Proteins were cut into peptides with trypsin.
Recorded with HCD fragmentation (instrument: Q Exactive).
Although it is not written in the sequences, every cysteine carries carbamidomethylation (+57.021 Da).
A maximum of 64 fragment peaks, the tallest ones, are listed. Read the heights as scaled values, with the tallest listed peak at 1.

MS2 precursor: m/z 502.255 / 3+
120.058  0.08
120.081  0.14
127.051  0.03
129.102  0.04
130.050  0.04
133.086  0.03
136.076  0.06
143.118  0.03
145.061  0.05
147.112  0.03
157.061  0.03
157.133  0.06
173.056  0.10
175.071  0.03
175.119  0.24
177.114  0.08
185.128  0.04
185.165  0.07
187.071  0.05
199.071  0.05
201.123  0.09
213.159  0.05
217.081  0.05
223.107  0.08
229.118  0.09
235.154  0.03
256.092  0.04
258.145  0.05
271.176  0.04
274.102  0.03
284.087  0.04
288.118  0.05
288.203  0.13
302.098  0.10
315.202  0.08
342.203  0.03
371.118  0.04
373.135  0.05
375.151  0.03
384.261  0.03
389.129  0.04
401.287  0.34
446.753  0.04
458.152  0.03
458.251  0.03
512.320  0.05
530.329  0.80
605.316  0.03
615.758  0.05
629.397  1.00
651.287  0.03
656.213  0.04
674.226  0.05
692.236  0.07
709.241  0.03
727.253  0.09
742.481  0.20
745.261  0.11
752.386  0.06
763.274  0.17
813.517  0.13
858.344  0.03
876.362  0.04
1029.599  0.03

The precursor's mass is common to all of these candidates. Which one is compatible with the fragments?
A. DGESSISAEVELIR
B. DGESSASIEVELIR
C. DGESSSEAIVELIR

DGESSSEAIVELIR, labeled C.

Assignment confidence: 99%
Explained peaks: 145.06 = a2 | 157.06 = int. SS-18 | 157.13 = int. AI-28 | 173.06 = b2 | 175.07 = int. SS | 175.12 = y1 | 185.13 = int. AI | 185.17 = int. IV-28 | 187.07 = int. GE | 199.07 = int. ES-18 | 201.12 = int. VE-28 | 213.16 = int. IV | 217.08 = int. ES | 229.12 = int. VE | 271.18 = y2-17 | 274.10 = a3 | 284.09 = b3-18 | 288.12 = int. SEA | 288.20 = y2 | 302.10 = b3 | 315.20 = y5^2 | 342.20 = int. IVE | 371.12 = b4-18 | 375.15 = int. SSEA | 384.26 = y3-17 | 389.13 = b4 | 401.29 = y3 | 458.15 = b5-18 | 512.32 = y4-18 | 530.33 = y4 | 629.40 = y5 | 674.23 = b7-18 | 692.24 = b7 | 742.48 = y6 | 745.26 = b8-18 | 763.27 = b8 | 813.52 = y7 | 858.34 = b9-18 | 876.36 = b9 | 1029.60 = y9